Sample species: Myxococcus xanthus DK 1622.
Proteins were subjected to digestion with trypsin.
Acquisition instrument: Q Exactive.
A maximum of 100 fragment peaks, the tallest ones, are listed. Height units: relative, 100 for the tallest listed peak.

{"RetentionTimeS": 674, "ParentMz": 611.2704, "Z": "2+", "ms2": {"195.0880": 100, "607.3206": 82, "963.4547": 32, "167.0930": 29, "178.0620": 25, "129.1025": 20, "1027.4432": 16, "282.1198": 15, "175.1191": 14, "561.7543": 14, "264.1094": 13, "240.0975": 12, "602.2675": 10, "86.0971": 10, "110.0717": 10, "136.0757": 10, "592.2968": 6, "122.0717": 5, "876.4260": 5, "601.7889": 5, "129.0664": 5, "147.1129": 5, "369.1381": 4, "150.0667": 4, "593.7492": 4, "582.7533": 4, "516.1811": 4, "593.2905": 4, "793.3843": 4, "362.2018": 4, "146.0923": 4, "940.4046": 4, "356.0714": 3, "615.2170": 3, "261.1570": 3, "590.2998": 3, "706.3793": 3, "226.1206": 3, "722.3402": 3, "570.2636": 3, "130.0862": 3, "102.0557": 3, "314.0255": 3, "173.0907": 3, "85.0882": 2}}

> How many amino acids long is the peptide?
The peptide has 11 residues.

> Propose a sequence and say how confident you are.
  GHSM[Oxidation]ADPATYR (high)

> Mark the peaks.
* 195.09 = b2
* 607.32 = y5
* 963.45 = y9-64
* 167.09 = a2
* 1027.44 = y9
* 282.12 = b3
* 175.12 = y1
* 264.11 = b3-18
* 602.27 = parent-18^2+
* 110.07 = imm(H)
* 136.08 = imm(Y)
* 582.75 = y10^2+
* 793.38 = y7
* 940.40 = y8
* 615.22 = b6
* 590.30 = y5-17
* 722.34 = y6
* 173.09 = int. AT

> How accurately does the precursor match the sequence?
The calculated m/z comes out at 611.2695, for an error of +1.5 ppm.

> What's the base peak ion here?
m/z 195.0880 is b2: the first 2 residues (GH), charge 1+.